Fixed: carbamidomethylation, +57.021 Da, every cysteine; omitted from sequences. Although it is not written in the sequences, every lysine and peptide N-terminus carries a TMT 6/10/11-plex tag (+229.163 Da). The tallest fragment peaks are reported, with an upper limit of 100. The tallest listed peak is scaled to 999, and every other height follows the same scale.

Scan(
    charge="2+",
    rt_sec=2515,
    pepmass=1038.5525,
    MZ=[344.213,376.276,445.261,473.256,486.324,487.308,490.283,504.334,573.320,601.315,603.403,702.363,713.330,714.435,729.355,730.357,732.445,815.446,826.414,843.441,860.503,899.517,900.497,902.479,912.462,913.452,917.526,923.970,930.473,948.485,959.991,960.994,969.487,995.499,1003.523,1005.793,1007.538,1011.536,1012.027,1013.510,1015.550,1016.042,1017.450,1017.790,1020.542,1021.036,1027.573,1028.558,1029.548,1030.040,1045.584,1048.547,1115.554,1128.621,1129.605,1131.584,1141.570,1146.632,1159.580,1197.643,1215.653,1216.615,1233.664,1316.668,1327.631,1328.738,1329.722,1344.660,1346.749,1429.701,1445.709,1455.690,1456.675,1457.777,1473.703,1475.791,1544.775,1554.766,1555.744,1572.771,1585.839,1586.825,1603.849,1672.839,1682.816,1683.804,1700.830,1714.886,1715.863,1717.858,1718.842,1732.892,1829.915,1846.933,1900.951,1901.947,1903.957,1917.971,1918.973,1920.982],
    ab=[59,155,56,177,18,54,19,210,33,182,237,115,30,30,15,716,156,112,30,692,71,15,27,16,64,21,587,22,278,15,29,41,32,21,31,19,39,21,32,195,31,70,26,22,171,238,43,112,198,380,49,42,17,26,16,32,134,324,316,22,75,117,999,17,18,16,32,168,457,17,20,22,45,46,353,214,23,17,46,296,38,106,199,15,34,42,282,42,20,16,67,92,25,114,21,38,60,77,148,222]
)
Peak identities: {"y_9": 1233.664, "b_4": 730.357, "b_5": 843.441, "y_6": 917.526, "y_10": 1346.749, "parent-NH3 2+": 1030.040, "b_11": 1473.703, "y_8": 1146.632, "b_8": 1159.580, "b_12": 1572.771, "b_13": 1700.830, "b_6": 930.473, "y_3": 603.403, "y_11": 1475.791, "y_2": 504.334, "y_12": 1603.849, "parent-H2O 2+": 1029.548, "b_7-H2O": 1013.510, "b_3": 601.315, "b_2": 473.256, "b_10": 1344.660, "y_4": 732.445, "y_1": 376.276, "b_8-H2O": 1141.570, "a_4": 702.363, "a_5": 815.446, "y_7-NH3": 1028.558, "y_12-NH3": 1586.825, "y_13": 1732.892, "y_9-H2O": 1215.653, "y_5": 860.503, "b_6-H2O": 912.462, "b_1": 344.213, "a_2": 445.261, "y_2-NH3": 487.308, "y_7": 1045.584, "b_12-NH3": 1555.744, "y_11-H2O": 1457.777, "b_11-NH3": 1456.675, "y_7-H2O": 1027.573, "b_13-NH3": 1683.804, "y_13-H2O": 1714.886, "y_12-H2O": 1585.839, "b_13-H2O": 1682.816, "a_3": 573.320, "y_10-NH3": 1329.722, "a_8": 1131.584, "b_5-NH3": 826.414, "y_4-H2O": 714.435, "b_4-NH3": 713.330, "y_6-NH3": 900.497, "y_8-H2O": 1128.621, "a_12": 1544.775, "b_11-H2O": 1455.690, "b_6-NH3": 913.452, "y_13-NH3": 1715.863, "a_11": 1445.709, "b_10-NH3": 1327.631, "y_2-H2O": 486.324, "b_12-H2O": 1554.766, "a_10": 1316.668, "y_10-H2O": 1328.738, "y_8-NH3": 1129.605, "a_6": 902.479, "a_13": 1672.839, "y_6-H2O": 899.517}
Suggested sequence: NEQEISTQGQEVQK (secure)
Modifications: only the fixed ones | Elemental formula: C81[13C]8H148N22[15N]2O32 | Calculated monoisotopic mass: 2075.0901 Da | Error: +0.2 ppm | Explained intensity: 84% | Protein match: Merozoite surface protein 7 (PF3D7_1335100, Q8IDX8) | Protein positions: 185-198 | Measured neutral mass: 2075.090 Da

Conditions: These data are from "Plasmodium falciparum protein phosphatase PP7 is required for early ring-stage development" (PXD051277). Material from Plasmodium falciparum 3D7 was analysed. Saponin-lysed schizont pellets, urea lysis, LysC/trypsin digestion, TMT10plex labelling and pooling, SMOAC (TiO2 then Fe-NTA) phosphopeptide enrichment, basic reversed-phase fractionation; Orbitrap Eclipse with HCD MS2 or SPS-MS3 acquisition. Sample details: strain: 3D7 DiCre PP7-HA:loxP; material: schizonts (saponin-lysed parasite pellet); medium: RPMI 1640 with Albumax II in human erythrocytes; extract: SMOAC phosphopeptide enrichment, basic reversed-phase fractionation; tmt channels: vehicle (DMSO) vs rapamycin-induced PP7 disruption, 5 each; fraction: fraction 4. Peptides were produced with trypsin as the protease. Spectra were acquired by CID fragmentation; the instrument was Orbitrap Eclipse.